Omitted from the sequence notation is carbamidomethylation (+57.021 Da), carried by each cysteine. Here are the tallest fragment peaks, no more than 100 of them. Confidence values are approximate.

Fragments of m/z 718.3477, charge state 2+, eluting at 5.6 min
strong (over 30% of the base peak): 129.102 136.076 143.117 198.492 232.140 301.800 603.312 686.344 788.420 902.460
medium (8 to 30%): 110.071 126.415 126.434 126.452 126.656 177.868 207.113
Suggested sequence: AVSEM(+15.99)NGKEIEGR 0.90
Modifications: oxidation on M5; Elemental formula: C57H98N18O23S; Error: +2.5 ppm; Intensity explained: 45%; Backbone bonds with an ion: 4 of 12; Order not fixed by the main ion series: A1-M5, G7-K8, E9-E11, G12-R13
Peak assignments: 232.140: y2, 603.312: y5, 788.420: y7, 902.460: y8, 143.117: a2, 686.344: precursor-CH4SO 2+

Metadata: Derived from Sordaria macrospora. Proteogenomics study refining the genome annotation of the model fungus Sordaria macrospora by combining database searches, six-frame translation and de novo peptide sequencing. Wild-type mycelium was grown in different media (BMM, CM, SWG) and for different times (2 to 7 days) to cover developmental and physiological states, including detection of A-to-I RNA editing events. Recorded for this sample: strain: R19027 (wild type); genotype: wild type; genome: PRJNA391581; material: mycelium; time: 7 days; medium: BMM liquid medium; method: trypsin digestion, pH 8. Peptides were produced with trypsin as the protease.